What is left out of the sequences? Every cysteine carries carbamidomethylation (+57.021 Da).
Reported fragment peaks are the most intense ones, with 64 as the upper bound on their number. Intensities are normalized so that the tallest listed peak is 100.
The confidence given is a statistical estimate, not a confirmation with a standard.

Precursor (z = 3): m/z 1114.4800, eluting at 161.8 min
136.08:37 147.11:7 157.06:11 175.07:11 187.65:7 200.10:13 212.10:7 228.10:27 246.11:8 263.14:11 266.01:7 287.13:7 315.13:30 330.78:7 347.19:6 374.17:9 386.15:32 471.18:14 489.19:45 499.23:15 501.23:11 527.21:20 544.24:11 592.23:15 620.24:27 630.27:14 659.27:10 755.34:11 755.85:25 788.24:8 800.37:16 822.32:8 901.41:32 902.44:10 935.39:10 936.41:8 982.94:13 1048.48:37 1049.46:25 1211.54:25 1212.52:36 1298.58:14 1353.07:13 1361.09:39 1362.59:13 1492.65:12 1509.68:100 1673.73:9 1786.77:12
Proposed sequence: SSAQDMPCQICYLNYPNSYFTGLECGHK as its M+1 isotope [0.90]
Intensity explained: 67%
Measured neutral mass: 3340.418 Da (M+1 peak)
Order taken from the database: P7-L13, N14-Y15, P16-N17, G22-L23, C25-H27
Assigned peaks:
136.08 → Y immonium
147.11 → y1
157.06 → b2-H2O
175.07 → b2
200.10 → int AQ
212.10 → int PN
228.10 → b3-H2O
246.11 → b3
287.13 → int SAQ
315.13 → int AQD
374.17 → b4
471.18 → b5-H2O
489.19 → b5
499.23 → int PCQI
501.23 → y4
620.24 → b6
630.27 → y5
755.34 → y13++
800.37 → y7
822.32 → int PCQICY
901.41 → y8
1048.48 → y9
1211.54 → y10
1298.58 → y11
1361.09 → y22++
1492.65 → y13-NH3
1509.68 → y13
1786.77 → y15

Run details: Species: Homo sapiens. Sample conditions: strain: MCF7; material: cell line. The sample was digested using trypsin. Fragmentation type: HCD.